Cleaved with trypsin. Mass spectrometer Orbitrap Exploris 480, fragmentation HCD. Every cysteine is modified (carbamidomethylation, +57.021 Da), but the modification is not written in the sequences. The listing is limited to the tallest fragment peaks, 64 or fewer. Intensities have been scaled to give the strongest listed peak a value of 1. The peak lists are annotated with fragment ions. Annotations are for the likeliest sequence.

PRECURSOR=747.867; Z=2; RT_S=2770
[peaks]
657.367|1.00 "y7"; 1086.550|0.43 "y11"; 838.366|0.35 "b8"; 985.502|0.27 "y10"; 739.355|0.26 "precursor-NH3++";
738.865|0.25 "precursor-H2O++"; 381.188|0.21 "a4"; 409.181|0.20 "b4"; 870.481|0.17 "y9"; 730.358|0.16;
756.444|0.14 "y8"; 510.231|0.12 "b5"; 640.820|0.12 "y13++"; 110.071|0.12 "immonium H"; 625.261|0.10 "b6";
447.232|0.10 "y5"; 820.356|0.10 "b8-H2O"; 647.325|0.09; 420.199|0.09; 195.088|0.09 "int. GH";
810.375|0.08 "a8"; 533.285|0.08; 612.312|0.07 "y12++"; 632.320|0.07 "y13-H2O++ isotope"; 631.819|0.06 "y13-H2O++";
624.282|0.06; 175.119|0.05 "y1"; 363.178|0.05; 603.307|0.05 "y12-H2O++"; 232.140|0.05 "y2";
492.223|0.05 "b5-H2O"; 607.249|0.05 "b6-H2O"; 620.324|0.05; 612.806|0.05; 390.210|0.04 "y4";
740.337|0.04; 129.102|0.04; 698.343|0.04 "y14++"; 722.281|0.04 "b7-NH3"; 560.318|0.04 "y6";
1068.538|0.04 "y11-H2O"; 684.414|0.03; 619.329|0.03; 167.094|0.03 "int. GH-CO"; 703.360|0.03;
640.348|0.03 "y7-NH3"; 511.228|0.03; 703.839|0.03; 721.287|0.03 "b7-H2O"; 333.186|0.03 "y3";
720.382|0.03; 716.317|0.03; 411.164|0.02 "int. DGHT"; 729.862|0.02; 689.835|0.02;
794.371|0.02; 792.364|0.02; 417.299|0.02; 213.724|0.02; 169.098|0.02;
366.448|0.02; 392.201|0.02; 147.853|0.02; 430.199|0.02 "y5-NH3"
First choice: VDGHTDNVPLGGTGR
Estimated probability: 0.99
Modified residues: none
Molecular formula: C61H99N21O23
Monoisotopic mass: 1493.7223 Da
Explained intensity: 81%
Neutral mass: 1493.719 Da